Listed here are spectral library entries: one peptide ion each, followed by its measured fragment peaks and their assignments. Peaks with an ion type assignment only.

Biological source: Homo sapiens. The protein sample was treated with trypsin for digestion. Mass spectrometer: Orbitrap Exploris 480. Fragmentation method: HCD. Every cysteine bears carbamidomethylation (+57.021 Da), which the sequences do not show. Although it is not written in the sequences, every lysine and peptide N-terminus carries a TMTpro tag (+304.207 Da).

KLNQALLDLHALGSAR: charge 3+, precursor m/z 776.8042
110.071;41 (imm. H)
175.119;30 (y1)
305.214;23 (tag ion)
369.261;12 (b1++)
390.209;17 (y4)
482.825;18 (b3++)
503.293;19 (y5)
546.854;31 (b4++)
574.330;32 (y6)
582.370;33 (b5++)
638.915;17 (b6++)
711.389;28 (y7)
752.970;34 (b8++)
809.515;13 (b9++)
824.473;100 (y8)
939.500;29 (y9)
1052.585;27 (y10)
1165.667;21 (y11)
1236.705;19 (y12)
1478.807;13 (y14)
1591.891;14 (y15)
1592.893;16 (y15 isotope)
Certainty: 99%

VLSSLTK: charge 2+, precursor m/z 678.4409
305.214;64 (tag ion)
376.288;42 (a1)
404.283;100 (b1)
451.320;63 (y1)
517.367;31 (b2)
552.367;23 (y2)
604.399;20 (b3)
665.452;9 (y3)
673.421;10 (b4-H2O)
691.432;20 (b4)
752.483;11 (y4)
804.515;16 (b5)
839.515;19 (y5)
905.562;9 (b6)
952.600;21 (y6)
Certainty: 99%